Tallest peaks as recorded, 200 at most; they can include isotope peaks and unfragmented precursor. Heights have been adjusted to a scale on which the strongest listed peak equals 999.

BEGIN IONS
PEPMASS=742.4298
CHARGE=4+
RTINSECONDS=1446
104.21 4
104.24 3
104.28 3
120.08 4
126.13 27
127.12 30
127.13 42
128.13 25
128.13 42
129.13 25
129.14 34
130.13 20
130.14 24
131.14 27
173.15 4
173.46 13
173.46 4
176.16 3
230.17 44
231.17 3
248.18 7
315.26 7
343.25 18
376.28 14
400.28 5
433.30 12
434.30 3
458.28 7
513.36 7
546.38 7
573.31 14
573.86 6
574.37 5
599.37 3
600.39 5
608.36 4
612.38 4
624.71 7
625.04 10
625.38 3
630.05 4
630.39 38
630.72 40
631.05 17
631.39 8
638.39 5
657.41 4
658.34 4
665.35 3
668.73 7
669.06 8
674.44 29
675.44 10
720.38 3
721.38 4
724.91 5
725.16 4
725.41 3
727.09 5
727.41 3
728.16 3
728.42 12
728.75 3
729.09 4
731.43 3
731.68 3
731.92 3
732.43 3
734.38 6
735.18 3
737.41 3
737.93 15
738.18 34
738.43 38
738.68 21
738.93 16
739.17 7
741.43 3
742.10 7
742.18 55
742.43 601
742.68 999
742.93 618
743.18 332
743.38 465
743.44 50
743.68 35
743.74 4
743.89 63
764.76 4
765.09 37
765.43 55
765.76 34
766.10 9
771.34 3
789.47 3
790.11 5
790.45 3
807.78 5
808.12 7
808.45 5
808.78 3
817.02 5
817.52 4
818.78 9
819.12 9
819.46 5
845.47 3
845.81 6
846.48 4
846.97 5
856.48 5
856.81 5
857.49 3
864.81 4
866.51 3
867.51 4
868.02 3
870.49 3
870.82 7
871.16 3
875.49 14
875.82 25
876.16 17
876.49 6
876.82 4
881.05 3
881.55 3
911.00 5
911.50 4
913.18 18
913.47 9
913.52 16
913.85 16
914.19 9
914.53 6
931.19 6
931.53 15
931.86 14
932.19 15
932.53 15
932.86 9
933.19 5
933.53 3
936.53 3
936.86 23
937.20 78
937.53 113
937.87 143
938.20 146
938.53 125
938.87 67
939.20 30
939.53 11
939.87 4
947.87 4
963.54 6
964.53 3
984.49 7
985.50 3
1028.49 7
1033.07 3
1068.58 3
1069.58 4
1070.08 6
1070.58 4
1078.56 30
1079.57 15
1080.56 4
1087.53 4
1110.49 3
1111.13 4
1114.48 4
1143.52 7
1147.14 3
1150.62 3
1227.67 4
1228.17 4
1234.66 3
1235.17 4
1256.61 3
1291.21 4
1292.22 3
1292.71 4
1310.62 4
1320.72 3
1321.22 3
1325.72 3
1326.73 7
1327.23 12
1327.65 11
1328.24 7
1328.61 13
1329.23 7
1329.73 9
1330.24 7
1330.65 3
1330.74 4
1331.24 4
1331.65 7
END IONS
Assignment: [+229.1629]-LGISFSEDQQK[+229.1629]EK[+229.1629]DQLGK[+229.1629]
Certainty: 99%
PTMs: a TMT 6/10/11-plex tag on the N-terminus, a TMT 6/10/11-plex tag on K11, a TMT 6/10/11-plex tag on K13 and a TMT 6/10/11-plex tag on K18
Error: +0.2 ppm
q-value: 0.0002
Protein match: Outer dynein arm-docking complex subunit 2 (ODAD2, Q5T2S8)
Protein positions: 312-329
Neutral mass: 2965.690 Da
Residues the ladder does not order: F5-E7
Peaks accounted for: 120.08 imm(F), 126.13 reporter ion, 127.12 reporter ion, 127.13 reporter ion, 128.13 reporter ion, 128.13 reporter ion, 129.13 reporter ion, 129.14 reporter ion, 130.13 reporter ion, 130.14 reporter ion, 131.14 reporter ion, 230.17 tag ion, 231.17 tag ion+i, 315.26 a1, 343.25 b1, 376.28 y1, 400.28 b2, 433.30 y2, 434.30 y2+i, 513.36 b3, 546.38 y3, 573.86 y6^2, 574.37 y6^2+i, 600.39 b4, 630.39 y10^3, 630.72 y10^3+i, 631.05 y10^3+2i, 631.39 y10^3+3i, 638.39 y7^2, 657.41 y4-NH3, 668.73 y11^3, 669.06 y11^3+i, 674.44 y4, 675.44 y4+i, 737.93 parent-H2O^4, 738.18 parent-NH3^4, 738.43 parent-NH3^4+i, 738.68 parent-NH3^4+2i, 738.93 parent-NH3^4+3i, 742.43 parent^4, 742.68 parent^4+i, 742.93 parent^4+2i, 743.18 parent^4+3i, 765.09 b14^3, 765.43 b14^3+i, 765.76 b14^3+2i, 766.10 b14^3+3i, 789.47 y5, 807.78 b15^3, 808.12 b15^3+i, 808.45 b15^3+2i, 808.78 b15^3+3i, 817.02 y8^2, 817.52 y8^2+i, 818.78 y15^3, 819.12 y15^3+i, 819.46 y15^3+2i, 845.47 b16^3, 845.81 b16^3+i, 846.48 b11^2, 846.97 b11^2+i, 856.48 y16^3, 856.81 y16^3+i, 875.49 y17^3, 875.82 y17^3+i, 876.16 y17^3+2i, 876.49 y17^3+3i, 881.05 y9^2, 881.55 y9^2+i, 911.00 b12^2, 911.50 b12^2+i, 963.54 b7, 1078.56 b8, 1079.57 b8+i, 1080.56 b8+2i, 1147.14 b14^2, 1227.67 y15^2, 1228.17 y15^2+i

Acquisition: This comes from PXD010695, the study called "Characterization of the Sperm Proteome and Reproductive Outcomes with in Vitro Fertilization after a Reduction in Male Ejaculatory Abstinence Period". The sample originates from Homo sapiens. Conditions of this sample: material: sperm from semen; clinical group: normal. Enzyme: trypsin. For these measurements the instrument was Orbitrap Fusion and fragmentation was done by HCD.